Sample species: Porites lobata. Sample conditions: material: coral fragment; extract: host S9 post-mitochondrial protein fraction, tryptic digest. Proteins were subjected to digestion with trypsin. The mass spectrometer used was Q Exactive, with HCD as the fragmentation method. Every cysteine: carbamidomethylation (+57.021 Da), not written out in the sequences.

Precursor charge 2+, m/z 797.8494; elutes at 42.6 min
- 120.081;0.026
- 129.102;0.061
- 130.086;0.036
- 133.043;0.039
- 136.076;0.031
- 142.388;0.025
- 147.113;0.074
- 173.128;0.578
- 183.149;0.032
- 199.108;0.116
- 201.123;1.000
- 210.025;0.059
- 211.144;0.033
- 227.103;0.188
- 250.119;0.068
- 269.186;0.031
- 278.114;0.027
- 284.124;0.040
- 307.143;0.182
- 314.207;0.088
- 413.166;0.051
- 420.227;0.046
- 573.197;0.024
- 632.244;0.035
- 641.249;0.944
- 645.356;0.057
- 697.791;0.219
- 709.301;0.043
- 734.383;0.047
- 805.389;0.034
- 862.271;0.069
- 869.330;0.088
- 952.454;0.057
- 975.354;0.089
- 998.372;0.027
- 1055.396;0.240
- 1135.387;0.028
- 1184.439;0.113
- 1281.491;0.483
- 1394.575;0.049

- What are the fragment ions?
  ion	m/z
y1 +K	147.113
y2 +C	307.143
y3 +I	420.227
y5 +CE	709.301
y6 +C	869.330
y7 +E	998.372
y8 +G	1055.396
y9 +E	1184.439
y10 +P	1281.491
y10^2+	641.249
y11 +L	1394.575
y11^2+	697.791
b2 +TV	201.123
b3 +L	314.207
y1-H2O	129.102
y1-NH3	130.086
y10-H2O^2+	632.244
a2	173.128
int LP-CO	183.149
int PE-CO	199.108
int LP	211.144
int PE	227.103
int PEG	284.124
int PEGE	413.166
int PEGEC	573.197
imm. C(cam)	133.043

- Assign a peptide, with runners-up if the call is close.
  #1 TVLPEGECCEICK, 99%

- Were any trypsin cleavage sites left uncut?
  None.

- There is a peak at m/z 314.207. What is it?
  It is b3 at m/z 314.207: the first 3 residues (TVL), charge 1+.

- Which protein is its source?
  VWFC domain-containing protein (PLOB_00032934, A0ABN8NZ25), residues 344 to 356.